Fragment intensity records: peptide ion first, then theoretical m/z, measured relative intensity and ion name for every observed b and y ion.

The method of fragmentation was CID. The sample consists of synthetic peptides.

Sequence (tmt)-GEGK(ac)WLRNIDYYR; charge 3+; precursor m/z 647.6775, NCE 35
415.224 0.03 "b5²⁺"
416.234 0.03 "b2"
471.766 0.03 "b6²⁺"
473.256 0.01 "b3"
501.246 0.36 "y3"
549.817 0.03 "b7²⁺"
556.796 0.03 "y8²⁺"
606.838 0.04 "b8²⁺"
616.273 0.06 "y4"
663.380 0.02 "b9²⁺"
720.893 1.00 "b10²⁺"
729.357 0.02 "y5"
763.399 0.03 "y11²⁺"
802.425 0.15 "b11²⁺"
827.920 0.03 "y12²⁺"
829.441 0.04 "b5"
843.400 0.04 "y6"
883.957 0.18 "b12²⁺"
942.525 0.02 "b6"
999.501 0.01 "y7"

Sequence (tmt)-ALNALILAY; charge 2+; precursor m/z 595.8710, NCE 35
253.118 0.25 "y2"
366.202 0.37 "y3"
414.291 0.25 "b2"
712.456 0.25 "b5"
825.540 1.00 "b6"
938.624 0.50 "b7"

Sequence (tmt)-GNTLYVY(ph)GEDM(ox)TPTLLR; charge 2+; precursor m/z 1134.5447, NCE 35
401.235 0.16 "b2"
502.282 0.26 "b3"
574.784 0.03 "y10²⁺"
599.388 0.50 "y5"
615.366 0.68 "b4"
700.435 0.18 "y6"
778.430 0.57 "b5"
827.365 0.02 "y13²⁺"
847.471 0.77 "y7"
877.498 0.51 "b6"
934.431 0.01 "y15²⁺"
962.498 0.24 "y8"
991.452 0.02 "y16²⁺"
1091.540 0.09 "y9"
1120.528 0.12 "b7"
1148.562 0.16 "y10"
1177.549 0.07 "b8"
1306.592 0.25 "b9"
1391.591 0.25 "y11"
1421.619 1.00 "b10"
1490.660 0.25 "y12"
1568.654 0.09 "b11"
1653.723 0.47 "y13"
1669.702 0.05 "b12"
1766.807 0.10 "y14"
1867.802 0.05 "b14"
1980.886 0.02 "b15"
1981.898 0.04 "y16"

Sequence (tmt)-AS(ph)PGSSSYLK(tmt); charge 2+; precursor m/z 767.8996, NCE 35
301.207 0.17 "b1"
376.276 0.30 "y1"
468.206 0.62 "b2"
489.360 0.11 "y2"
622.280 0.11 "b4"
652.423 0.11 "y3"
709.312 0.04 "b5"
739.455 0.13 "y4"
826.487 0.15 "y5"
913.519 0.06 "y6"
1067.593 1.00 "y8"
1159.523 0.06 "b9"

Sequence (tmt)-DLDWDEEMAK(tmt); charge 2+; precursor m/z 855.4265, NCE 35
345.197 0.18 "b1"
376.276 0.13 "y1"
447.313 0.10 "y2"
458.281 0.09 "b2"
476.236 0.03 "y6²⁺"
573.308 1.00 "b3"
578.353 0.18 "y3"
707.396 0.12 "y4"
759.387 0.08 "b4"
836.439 0.40 "y5"
874.414 0.48 "b5"
951.465 0.11 "y6"
1003.457 0.10 "b6"
1132.500 0.15 "b7"
1137.545 0.70 "y7"
1252.572 0.12 "y8"
1263.540 0.07 "b8"
1334.577 0.11 "b9"
1365.656 0.09 "y9"

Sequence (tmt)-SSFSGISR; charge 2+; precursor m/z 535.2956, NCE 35
175.119 0.37 "y1"
262.151 0.04 "y2"
317.202 0.15 "b1"
375.235 0.03 "y3"
377.198 0.02 "y7²⁺"
404.234 0.18 "b2"
432.257 0.14 "y4"
519.289 0.25 "y5"
551.303 0.16 "b3"
638.335 0.22 "b4"
666.357 0.18 "y6"
695.356 0.85 "b5"
753.389 0.36 "y7"
808.440 1.00 "b6"
895.472 0.83 "b7"

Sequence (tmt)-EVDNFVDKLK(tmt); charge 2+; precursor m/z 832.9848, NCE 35
376.276 0.81 "y1"
489.360 0.83 "y2"
489.813 0.06 "y6²⁺"
546.834 0.10 "y7²⁺"
573.308 0.02 "b3"
588.809 0.03 "b8²⁺"
604.348 0.06 "y8²⁺"
617.455 0.05 "y3"
645.351 0.03 "b9²⁺"
653.882 0.03 "y9²⁺"
687.351 0.01 "b4"
732.482 0.74 "y4"
933.488 0.59 "b6"
1048.515 0.13 "b7"
1176.610 1.00 "b8"
1289.694 0.80 "b9"
1306.757 0.06 "y9"

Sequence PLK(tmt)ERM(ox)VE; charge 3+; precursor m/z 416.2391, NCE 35
148.060 0.11 "y1"
211.144 0.07 "b2"
247.129 0.05 "y2"
284.705 0.23 "b3²⁺"
340.158 0.06 "y5²⁺"
349.226 0.11 "b4²⁺"
394.164 0.17 "y3"
427.276 0.05 "b5²⁺"
500.794 0.21 "b6²⁺"
518.787 1.00 "y6²⁺"
550.265 0.91 "y4"
568.402 0.03 "b3"
575.329 0.31 "y7²⁺"
679.308 0.07 "y5"

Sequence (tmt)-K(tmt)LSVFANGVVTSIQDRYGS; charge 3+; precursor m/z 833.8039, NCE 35
294.218 0.03 "b1²⁺"
350.760 0.03 "b2²⁺"
394.276 0.13 "b3²⁺"
419.706 0.01 "y7²⁺"
443.810 0.16 "b4²⁺"
463.222 0.02 "y8²⁺"
482.236 0.16 "y4"
513.746 0.02 "y9²⁺"
517.344 0.27 "b5²⁺"
552.863 0.23 "b6²⁺"
563.280 0.03 "y10²⁺"
587.428 0.07 "b1"
597.263 0.12 "y5"
609.884 0.49 "b7²⁺"
612.815 0.01 "y11²⁺"
638.395 1.00 "b8²⁺"
641.325 0.04 "y12²⁺"
687.929 0.98 "b9²⁺"
698.347 0.08 "y13²⁺"
700.512 0.08 "b2"
725.321 0.40 "y6"
733.865 0.06 "y14²⁺"
737.463 0.87 "b10²⁺"
787.544 0.12 "b3"
787.987 0.38 "b11²⁺"
807.400 0.13 "y15²⁺"
838.405 0.04 "y7"
856.934 0.03 "y16²⁺"
886.613 0.09 "b4"
888.045 0.05 "b13²⁺"
900.450 0.03 "y17²⁺"
925.437 0.34 "y8"
952.074 0.06 "b14²⁺"
956.992 0.03 "y18²⁺"
1009.588 0.16 "b15²⁺"
1026.485 0.76 "y9"
1033.681 0.08 "b5"
1087.639 0.07 "b16²⁺"
1104.718 0.14 "b6"
1125.553 0.75 "y10"
1197.681 0.02 "b18²⁺"
1218.761 0.06 "b7"
1224.622 0.08 "y11"
1275.782 0.05 "b8"
1281.643 0.10 "y12"
1374.851 0.06 "b9"
1395.686 0.08 "y13"
1466.723 0.03 "y14"
1473.919 0.03 "b10"
1613.792 0.03 "y15"